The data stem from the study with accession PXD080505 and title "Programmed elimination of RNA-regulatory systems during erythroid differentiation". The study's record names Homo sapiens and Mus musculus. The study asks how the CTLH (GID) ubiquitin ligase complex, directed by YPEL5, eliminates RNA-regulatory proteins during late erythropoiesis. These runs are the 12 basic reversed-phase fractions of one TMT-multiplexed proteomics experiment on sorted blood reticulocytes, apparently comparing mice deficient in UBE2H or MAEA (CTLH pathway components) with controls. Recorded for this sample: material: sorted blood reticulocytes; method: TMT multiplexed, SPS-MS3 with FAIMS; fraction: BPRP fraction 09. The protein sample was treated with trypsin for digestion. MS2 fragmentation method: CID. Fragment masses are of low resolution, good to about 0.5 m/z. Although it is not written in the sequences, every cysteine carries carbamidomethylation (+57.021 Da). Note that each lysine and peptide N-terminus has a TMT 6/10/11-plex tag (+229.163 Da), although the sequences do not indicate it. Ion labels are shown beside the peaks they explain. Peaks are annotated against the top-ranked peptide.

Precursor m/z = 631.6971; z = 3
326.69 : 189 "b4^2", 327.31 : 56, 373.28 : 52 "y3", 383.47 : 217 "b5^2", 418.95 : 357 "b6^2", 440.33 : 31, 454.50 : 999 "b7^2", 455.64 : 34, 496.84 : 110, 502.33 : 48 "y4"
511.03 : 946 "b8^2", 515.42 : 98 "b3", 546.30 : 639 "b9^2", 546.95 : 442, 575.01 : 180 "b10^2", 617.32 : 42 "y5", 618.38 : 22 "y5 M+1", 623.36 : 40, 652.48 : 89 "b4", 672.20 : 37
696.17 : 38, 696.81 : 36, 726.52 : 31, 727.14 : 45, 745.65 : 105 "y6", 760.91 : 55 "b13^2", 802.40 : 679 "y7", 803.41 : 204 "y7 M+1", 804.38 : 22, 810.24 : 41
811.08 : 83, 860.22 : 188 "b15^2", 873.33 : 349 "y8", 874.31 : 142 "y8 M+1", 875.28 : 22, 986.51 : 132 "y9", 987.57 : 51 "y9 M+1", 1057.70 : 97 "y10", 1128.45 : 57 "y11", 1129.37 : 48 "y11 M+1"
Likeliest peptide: TALHIAALAGQDEVVR, 99%
Modifications: only the fixed ones; Elemental formula: C80[13C]4H142N23[15N]O25; Calculated monoisotopic mass: 1892.0683 Da; Precursor error: +0.6 ppm; Backbone bonds with an ion: 12 of 15; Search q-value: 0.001; Specificity: one end was not made by the enzyme; Stretches of unproven order: T1-L3